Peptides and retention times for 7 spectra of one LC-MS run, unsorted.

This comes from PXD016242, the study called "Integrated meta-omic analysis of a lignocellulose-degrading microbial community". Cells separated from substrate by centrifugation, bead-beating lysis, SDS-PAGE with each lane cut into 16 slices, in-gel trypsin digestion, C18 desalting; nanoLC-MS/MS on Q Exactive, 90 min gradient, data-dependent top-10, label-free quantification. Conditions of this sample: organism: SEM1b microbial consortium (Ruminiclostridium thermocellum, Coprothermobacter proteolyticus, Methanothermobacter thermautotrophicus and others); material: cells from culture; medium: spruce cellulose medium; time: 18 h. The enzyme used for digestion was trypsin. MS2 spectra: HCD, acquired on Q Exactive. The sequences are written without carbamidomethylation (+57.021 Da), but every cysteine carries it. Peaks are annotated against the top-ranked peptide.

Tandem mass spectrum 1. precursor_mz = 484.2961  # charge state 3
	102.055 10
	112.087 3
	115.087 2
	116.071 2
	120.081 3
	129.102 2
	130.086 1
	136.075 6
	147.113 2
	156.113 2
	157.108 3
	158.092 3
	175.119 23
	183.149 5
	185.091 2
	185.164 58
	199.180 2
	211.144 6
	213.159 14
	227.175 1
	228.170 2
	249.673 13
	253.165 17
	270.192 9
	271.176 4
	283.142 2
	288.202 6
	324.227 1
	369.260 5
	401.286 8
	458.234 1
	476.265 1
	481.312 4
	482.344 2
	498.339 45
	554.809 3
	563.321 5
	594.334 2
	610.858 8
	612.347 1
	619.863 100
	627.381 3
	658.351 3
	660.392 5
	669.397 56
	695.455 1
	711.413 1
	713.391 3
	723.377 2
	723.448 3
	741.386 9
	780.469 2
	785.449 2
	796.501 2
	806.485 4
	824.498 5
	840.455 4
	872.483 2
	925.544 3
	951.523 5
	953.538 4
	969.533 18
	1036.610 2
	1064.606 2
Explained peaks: 619.86 y11++, 185.16 a2+, 669.40 y12++, 498.34 y4+, 175.12 y1+, 969.53 y9+, 213.16 b2+, 249.67 y4++, 102.06 imm E, 270.19 y2-H2O+, 610.86 y11-H2O++, 401.29 y3+, 288.20 y2+, 211.14 internal-PL, 660.39 y12-H2O++, 183.15 internal-PL-CO, 369.26 internal-VLR, 563.32 y10++, 824.50 b8+, 951.52 y9-H2O+, 271.18 y2-NH3+, 806.49 b8-H2O+, 481.31 y4-NH3+, 953.54 b9+, 925.54 a9+, 723.45 b7+, 627.38 y5+, 554.81 y10-NH3++, 158.09 y1-NH3+, 112.09 imm R-NH3, 157.11 y1-H2O+, 872.48 y8+, 796.50 a8+, 785.45 y7+, 185.09 internal-PS, 482.34 b4+, 199.18 internal-LL-CO, 227.18 internal-LL, 324.23 internal-PLL, 695.46 a7+, 476.27 y9-H2O++
Leading candidate: IVLRPSGTEPLLR
Estimated probability: 99%
RT: 17.5 min

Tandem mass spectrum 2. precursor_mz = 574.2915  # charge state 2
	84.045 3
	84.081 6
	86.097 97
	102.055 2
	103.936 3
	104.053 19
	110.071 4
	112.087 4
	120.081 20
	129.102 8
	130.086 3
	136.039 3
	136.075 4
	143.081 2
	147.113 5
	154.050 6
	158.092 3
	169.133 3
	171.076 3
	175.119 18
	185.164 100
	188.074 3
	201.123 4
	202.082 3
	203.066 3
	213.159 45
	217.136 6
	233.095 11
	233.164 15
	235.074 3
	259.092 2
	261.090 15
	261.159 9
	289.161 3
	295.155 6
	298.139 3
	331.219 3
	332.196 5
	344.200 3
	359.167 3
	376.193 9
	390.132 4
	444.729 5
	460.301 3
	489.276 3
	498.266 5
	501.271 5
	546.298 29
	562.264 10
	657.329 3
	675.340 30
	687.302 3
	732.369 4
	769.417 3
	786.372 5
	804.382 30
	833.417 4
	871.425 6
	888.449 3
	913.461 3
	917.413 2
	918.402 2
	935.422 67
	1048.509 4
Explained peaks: 185.16 a2+, 86.10 imm L/I, 935.42 y8+, 213.16 b2+, 804.38 y7+, 675.34 y6+, 546.30 y5+, 104.05 imm M, 175.12 y1+, 261.09 internal-ME, 233.10 internal-ME-CO, 376.19 y3+, 786.37 y7-H2O+, 1048.51 y9+, 201.12 internal-LS, 112.09 imm R-NH3, 390.13 internal-MEE, 657.33 y6-H2O+, 489.28 y4+, 84.05 imm E-H2O, 289.16 y2+, 359.17 y3-NH3+, 202.08 internal-SN, 344.20 b3+, 158.09 y1-NH3+, 102.06 imm E, 918.40 y8-NH3+, 259.09 internal-EE, 917.41 y8-H2O+
Leading candidate: VIMEEGLSNR
Estimated probability: 99%
RT: 14.0 min

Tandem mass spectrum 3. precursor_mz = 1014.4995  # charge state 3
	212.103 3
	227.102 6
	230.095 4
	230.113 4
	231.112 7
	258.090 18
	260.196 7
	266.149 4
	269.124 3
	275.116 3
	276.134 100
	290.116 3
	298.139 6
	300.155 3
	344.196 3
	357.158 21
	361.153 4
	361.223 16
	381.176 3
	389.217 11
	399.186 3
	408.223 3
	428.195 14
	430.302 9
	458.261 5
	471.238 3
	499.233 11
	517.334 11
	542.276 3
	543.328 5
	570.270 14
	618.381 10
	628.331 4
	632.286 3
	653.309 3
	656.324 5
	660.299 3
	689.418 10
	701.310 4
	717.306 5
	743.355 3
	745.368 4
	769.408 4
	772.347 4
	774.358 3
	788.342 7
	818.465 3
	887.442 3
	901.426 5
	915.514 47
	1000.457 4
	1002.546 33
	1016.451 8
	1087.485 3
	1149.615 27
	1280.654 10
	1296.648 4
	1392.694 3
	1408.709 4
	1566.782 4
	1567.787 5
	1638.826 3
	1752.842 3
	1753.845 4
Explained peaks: 276.13 b3+, 915.51 y9+, 1002.55 y10+, 1149.62 y11+, 357.16 internal-PCV, 258.09 internal-PC, 361.22 a4+, 428.20 internal-PCVA, 570.27 internal-PCVAAA, 389.22 b4+, 499.23 internal-PCVAA, 517.33 y5+, 689.42 y7+, 618.38 y6+, 1280.65 y12+, 430.30 y4+, 260.20 y2+, 298.14 internal-PEA, 227.10 internal-PE, 458.26 y9++, 1567.79 y15+ isotope, 230.10 internal-PC-CO, 361.15 internal-TQM, 230.11 internal-TQ, 745.37 b7+, 1408.71 y13+, 1566.78 y15+, 1753.85 y17+ isotope, 212.10 internal-TQ-H2O, 300.16 internal-ALD, 818.47 y8+, 887.44 b9+, 399.19 internal-PEAT, 1752.84 y17+, 290.12 internal-AAM(ox)
Leading candidate: GFAIPCVAAAM(ox)ALDAGTQMFSPEATSGLIK
Estimated probability: 99%
RT: 56.5 min

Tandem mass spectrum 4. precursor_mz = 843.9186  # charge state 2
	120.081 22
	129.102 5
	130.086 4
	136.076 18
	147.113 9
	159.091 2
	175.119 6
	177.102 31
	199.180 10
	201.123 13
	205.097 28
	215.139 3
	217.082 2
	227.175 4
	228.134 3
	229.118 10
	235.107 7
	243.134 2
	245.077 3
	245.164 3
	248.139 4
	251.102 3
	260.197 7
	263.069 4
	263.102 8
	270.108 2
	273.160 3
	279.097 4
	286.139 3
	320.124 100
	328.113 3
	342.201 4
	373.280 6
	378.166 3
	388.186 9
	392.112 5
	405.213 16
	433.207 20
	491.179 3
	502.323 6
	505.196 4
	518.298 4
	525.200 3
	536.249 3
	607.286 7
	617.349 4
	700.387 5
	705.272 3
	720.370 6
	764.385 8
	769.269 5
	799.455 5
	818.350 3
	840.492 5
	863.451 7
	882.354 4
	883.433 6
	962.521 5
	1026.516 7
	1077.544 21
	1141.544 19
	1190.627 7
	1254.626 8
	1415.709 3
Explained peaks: 320.12 b3+, 177.10 a2+, 205.10 b2+, 120.08 imm F, 1077.54 y9-CH4SO+, 433.21 b4+, 1141.54 y9+, 136.08 imm Y, 405.21 a4+, 201.12 internal-DL-CO, 229.12 internal-DL, 199.18 internal-LI-CO, 147.11 y1+, 263.10 internal-FD, 764.39 y6+, 1254.63 y10+, 1190.63 y10-CH4SO+, 260.20 y2+, 235.11 internal-FD-CO, 863.45 y7+, 1026.52 y8+, 502.32 y4+, 373.28 y3+, 962.52 y8-CH4SO+, 392.11 internal-M(ox)DE, 129.10 y1-H2O+, 799.46 y7-CH4SO+, 700.39 y6-CH4SO+, 617.35 y5+, 130.09 y1-NH3+, 342.20 internal-DLI, 227.18 internal-LI, 279.10 internal-DY, 505.20 internal-M(ox)DEI, 263.07 internal-M(ox)D, 378.17 internal-DYV, 251.10 internal-DY-CO, 491.18 internal-VM(ox)DE, 215.14 internal-EI-CO, 525.20 internal-DYVM(ox), 245.08 internal-DE, 243.13 internal-EI, 217.08 internal-DE-CO
Leading candidate: GFDLIDYVM(ox)DEILK
Estimated probability: 99%
RT: 62.7 min

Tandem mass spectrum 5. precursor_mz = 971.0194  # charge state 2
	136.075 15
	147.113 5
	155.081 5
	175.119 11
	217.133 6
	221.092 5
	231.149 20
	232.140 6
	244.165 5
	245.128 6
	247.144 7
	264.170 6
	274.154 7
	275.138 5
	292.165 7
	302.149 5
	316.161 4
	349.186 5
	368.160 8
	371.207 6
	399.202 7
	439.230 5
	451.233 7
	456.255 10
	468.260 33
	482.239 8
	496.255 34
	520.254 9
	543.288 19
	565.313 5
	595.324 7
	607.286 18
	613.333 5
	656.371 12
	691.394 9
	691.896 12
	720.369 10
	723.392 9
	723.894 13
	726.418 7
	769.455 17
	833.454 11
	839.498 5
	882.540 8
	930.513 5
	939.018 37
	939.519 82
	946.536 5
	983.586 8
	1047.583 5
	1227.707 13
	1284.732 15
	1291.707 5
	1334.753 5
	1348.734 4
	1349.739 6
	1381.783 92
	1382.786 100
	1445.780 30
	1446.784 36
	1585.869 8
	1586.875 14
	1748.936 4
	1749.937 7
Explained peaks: 1382.79 y13-CH4SO+ isotope, 1381.78 y13-CH4SO+, 939.52 parent-CH4SO++ isotope, 939.02 parent-CH4SO++, 1446.78 y13+ isotope, 496.26 b4+, 468.26 a4+, 1445.78 y13+, 543.29 y5-CH4SO+, 607.29 y5+, 769.46 y7-CH4SO+, 1284.73 y12-CH4SO+, 136.08 imm Y, 1586.88 y15-CH4SO+ isotope, 723.89 y13++ isotope, 1227.71 y11-CH4SO+, 691.90 y13-CH4SO++ isotope, 656.37 y6-CH4SO+, 175.12 y1+, 833.45 y7+, 720.37 y6+, 456.26 y4-CH4SO+, 691.39 y13-CH4SO++, 723.39 y13++, 520.25 y4+, 983.59 y9-CH4SO+, 882.54 y8-CH4SO+, 1585.87 y15-CH4SO+, 368.16 internal-YGF, 399.20 internal-FPGP, 274.15 b2-H2O+, 292.17 b2+, 1749.94 y16-CH4SO+ isotope, 264.17 a2+, 1349.74 y12+ isotope, 349.19 b3+, 302.15 internal-GFP, 946.54 y8+, 1291.71 y11+, 613.33 internal-PGPFTI, 1047.58 y9+, 275.14 b2-NH3+, 1334.75 b12+, 1348.73 y12+, 1748.94 y16-CH4SO+
Leading candidate: KYGFPGPFTILISPTM(ox)R
Estimated probability: 99%
RT: 36.8 min

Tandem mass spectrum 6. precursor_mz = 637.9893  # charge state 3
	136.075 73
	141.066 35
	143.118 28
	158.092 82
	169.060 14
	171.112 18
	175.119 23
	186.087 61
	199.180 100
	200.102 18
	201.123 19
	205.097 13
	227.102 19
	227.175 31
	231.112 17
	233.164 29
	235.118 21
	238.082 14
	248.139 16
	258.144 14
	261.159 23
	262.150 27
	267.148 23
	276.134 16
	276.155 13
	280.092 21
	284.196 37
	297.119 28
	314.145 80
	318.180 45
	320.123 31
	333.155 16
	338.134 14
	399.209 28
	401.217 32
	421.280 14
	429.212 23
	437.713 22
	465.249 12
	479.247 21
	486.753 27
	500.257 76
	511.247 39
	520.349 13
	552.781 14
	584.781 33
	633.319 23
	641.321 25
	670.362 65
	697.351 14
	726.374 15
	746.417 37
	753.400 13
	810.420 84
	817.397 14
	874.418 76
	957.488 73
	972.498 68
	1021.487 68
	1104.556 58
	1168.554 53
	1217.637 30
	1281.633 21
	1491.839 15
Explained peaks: 199.18 internal-IL-CO, 810.42 y8-CH4SO+, 158.09 a2+, 314.15 b3+, 500.26 y4+, 874.42 y8+, 957.49 y9-CH4SO+, 1021.49 y9+, 670.36 y6+, 186.09 b2+, 1104.56 y10-CH4SO+, 1168.55 y10+, 318.18 internal-FGI, 511.25 y9++, 284.20 internal-GIL, 584.78 y10++, 227.18 internal-IL, 1217.64 y11-CH4SO+, 233.16 internal-LF-CO, 297.12 b3-NH3+, 143.12 internal-GI-CO, 399.21 y3+, 262.15 y2+, 641.32 y11++, 175.12 y1+, 261.16 internal-LF, 437.71 y8++, 1281.63 y11+, 479.25 y9-CH4SO++, 200.10 internal-AQ, 171.11 internal-GI, 333.16 internal-QFG, 276.13 internal-QF, 248.14 internal-QF-CO, 726.37 y13++, 552.78 y10-CH4SO++, 169.06 b2-NH3+, 817.40 y7+, 753.40 y7-CH4SO+, 205.10 internal-FG, 465.25 internal-LFFG
Leading candidate: NAQFGILFFGM(ox)GITHSR
Estimated probability: 99%
RT: 34.4 min

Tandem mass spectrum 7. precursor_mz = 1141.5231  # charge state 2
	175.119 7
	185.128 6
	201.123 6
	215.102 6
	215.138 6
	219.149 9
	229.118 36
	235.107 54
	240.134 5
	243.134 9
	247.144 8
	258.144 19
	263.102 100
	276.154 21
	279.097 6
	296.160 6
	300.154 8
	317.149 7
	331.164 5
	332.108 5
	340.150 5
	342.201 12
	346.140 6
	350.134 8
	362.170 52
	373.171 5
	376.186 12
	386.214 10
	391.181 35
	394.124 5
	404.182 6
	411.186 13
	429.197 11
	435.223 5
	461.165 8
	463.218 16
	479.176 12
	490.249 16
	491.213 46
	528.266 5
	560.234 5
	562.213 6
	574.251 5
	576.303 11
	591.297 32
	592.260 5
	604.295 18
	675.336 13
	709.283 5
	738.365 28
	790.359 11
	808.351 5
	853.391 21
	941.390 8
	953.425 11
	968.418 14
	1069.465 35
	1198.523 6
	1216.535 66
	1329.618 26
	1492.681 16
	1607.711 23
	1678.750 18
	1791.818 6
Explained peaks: 263.10 b2+, 1216.54 y10+, 235.11 a2+, 362.17 b3+, 491.21 b4+, 229.12 internal-VE, 391.18 y3+, 1069.47 y9+, 591.30 y5+, 738.37 y6+, 1329.62 y11+, 1607.71 y13+, 276.15 y2+, 853.39 y7+, 258.14 y2-H2O+, 1678.75 y14+, 604.30 b5+, 490.25 y4+, 1492.68 y12+, 463.22 a4+, 968.42 y8+, 675.34 b6+, 376.19 internal-FVE, 479.18 internal-FTDD, 342.20 internal-VEL, 953.43 b8+, 576.30 a5+, 429.20 internal-ELAD, 790.36 b7+, 219.15 internal-FV-CO, 243.13 internal-EL, 350.13 internal-ADY, 300.15 internal-LAD, 247.14 internal-FV, 1198.52 y10-H2O+, 201.12 internal-TV, 279.10 internal-DY, 1791.82 y15+, 215.14 internal-EL-CO, 185.13 internal-LA, 215.10 internal-VD, 332.11 internal-TDD, 373.17 y3-H2O+
Leading candidate: DFVELADYIFTDDFTVDEK
Estimated probability: 99%
RT: 72.3 min